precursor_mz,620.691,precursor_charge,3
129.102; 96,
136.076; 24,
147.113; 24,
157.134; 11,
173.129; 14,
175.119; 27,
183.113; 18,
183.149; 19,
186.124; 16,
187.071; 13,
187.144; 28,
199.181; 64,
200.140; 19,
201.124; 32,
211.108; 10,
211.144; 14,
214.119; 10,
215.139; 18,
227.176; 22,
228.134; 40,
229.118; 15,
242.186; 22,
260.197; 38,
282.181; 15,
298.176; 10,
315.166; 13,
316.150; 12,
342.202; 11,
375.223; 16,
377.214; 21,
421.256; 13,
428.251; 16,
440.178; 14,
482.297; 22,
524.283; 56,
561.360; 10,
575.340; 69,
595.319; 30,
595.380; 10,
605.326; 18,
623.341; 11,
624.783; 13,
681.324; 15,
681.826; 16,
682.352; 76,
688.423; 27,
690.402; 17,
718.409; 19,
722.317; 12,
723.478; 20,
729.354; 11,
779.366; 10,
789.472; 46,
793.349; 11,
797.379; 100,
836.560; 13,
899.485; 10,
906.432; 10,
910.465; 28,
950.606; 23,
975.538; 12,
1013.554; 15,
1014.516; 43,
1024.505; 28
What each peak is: 175.119 is y1 +R, 377.214 is y3 +TT, 524.283 is y4 +F, 595.319 is y5 +A, 682.352 is y6 +S, 797.379 is y7 +D, 910.465 is y8 +L, 1024.505 is y9 +N, 242.186 is b2 +LK, 723.478 is b7, 836.560 is b8 +L, 950.606 is b9 +N, 779.366 is y7-H2O, 298.176 is int PLS, 316.150 is int LDS, 482.297 is int PLSLA, 595.380 is int PLSLAL
Sequences that fit:
1. LKPLSLALNLDSAFTTR	very strong
Mods: none | Calculated monoisotopic mass: 1859.0516 Da | Intensity explained: 33% | Cleavages seen: 10 of 16 | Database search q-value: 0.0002 | Taxon: Cupriavidus necator | Measured neutral mass: 1859.051 Da | Stretches of unproven order: L1-K2, P3-A7

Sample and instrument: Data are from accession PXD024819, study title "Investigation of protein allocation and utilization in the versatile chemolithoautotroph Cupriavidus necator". The sample material stems from Cupriavidus necator H16. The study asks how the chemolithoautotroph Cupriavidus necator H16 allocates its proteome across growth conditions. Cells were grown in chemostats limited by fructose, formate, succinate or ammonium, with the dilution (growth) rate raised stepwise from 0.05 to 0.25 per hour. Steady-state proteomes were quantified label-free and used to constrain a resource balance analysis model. The sample was digested using trypsin. The measurements used Q Exactive HF as the mass spectrometer and HCD for fragmentation.